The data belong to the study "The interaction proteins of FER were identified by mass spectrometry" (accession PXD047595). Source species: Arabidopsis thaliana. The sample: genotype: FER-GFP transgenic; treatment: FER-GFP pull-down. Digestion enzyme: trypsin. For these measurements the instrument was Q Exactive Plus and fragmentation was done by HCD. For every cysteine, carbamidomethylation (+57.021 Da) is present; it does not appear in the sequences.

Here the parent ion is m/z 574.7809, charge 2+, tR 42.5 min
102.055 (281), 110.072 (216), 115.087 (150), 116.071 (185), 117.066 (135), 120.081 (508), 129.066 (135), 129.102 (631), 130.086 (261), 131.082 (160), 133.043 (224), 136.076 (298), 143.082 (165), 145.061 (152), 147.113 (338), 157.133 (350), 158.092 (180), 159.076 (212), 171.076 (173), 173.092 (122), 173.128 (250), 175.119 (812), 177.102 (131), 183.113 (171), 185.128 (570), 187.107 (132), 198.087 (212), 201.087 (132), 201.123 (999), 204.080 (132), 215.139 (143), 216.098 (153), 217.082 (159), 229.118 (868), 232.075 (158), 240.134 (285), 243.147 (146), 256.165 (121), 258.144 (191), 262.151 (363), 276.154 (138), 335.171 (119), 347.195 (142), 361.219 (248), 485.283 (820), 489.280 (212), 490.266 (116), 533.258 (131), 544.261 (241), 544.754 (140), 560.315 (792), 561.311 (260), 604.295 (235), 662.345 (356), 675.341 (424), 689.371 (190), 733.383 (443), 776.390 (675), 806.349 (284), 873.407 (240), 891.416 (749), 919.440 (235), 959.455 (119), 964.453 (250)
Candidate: GSLDTDAQSVR (near certain, 99%)
Modified residues: none
Calculated monoisotopic mass: 1147.5469 Da
Precursor mass error: +0.3 ppm
Matched intensity: 27%
Backbone bonds with an ion: 8 of 10
Peptide ends: one end was not made by the enzyme
Stretches of unproven order: G1-S2, S9-V10
Peak identities: 175.119 is y1 +R, 361.219 is y3 +SV, 489.280 is y4 +Q, 560.315 is y5 +A, 675.341 is y6 +D, 776.390 is y7 +T, 891.416 is y8 +D, 145.061 is b2 +GS, 258.144 is b3 +L, 158.092 is y1-NH3, 873.407 is y8-H2O, 240.134 is b3-H2O, 117.066 is a2